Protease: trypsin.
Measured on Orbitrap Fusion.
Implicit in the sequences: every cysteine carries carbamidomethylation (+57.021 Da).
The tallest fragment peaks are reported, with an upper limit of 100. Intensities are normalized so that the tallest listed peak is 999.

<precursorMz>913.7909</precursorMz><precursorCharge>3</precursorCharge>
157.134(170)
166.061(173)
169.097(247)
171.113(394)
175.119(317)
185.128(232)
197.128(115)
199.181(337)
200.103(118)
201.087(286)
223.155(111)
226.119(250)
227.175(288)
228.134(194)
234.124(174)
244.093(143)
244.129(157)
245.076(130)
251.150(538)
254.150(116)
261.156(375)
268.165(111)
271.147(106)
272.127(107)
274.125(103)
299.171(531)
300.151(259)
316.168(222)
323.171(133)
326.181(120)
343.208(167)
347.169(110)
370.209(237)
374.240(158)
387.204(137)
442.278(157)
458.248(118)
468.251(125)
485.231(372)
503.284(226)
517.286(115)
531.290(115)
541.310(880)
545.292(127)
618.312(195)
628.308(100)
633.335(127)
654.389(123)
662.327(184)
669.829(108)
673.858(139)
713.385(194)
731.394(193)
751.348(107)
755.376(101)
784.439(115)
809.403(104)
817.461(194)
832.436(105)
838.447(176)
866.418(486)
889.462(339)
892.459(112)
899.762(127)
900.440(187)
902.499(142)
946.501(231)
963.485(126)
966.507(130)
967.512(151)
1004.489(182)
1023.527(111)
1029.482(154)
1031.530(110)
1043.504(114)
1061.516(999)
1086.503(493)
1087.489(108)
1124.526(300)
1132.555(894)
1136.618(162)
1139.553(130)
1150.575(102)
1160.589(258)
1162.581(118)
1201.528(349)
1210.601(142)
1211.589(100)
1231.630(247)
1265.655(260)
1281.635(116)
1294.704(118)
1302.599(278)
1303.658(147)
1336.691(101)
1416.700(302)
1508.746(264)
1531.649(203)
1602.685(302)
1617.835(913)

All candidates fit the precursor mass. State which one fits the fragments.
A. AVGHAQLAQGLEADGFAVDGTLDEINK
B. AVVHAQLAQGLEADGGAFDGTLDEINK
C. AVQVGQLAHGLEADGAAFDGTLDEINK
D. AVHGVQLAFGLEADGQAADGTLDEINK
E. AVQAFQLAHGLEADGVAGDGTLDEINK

Select E (AVQAFQLAHGLEADGVAGDGTLDEINK). Matched b and y ions per candidate: 11 for A, 10 for B, 11 for C, 10 for D and 22 for E.

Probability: 99%
Peak annotations: 171.113 b2, 228.134 internal GVA, 244.093 internal ADG, 244.129 y2-NH3, 261.156 y2, 299.171 b3, 347.169 internal QAF, 370.209 b4, 374.240 y3, 503.284 y4, 517.286 b5, 618.312 y5, 628.308 b6-NH3, 633.335 b12^2, 713.385 y6-H2O, 731.394 y6, 832.436 y7, 889.462 y8, 966.507 b9, 967.512 b9 M+1, 1004.489 y9, 1023.527 b10, 1043.504 y10-H2O, 1061.516 y10, 1132.555 y11, 1136.618 b11, 1231.630 y12, 1265.655 b12, 1336.691 b13, 1508.746 b15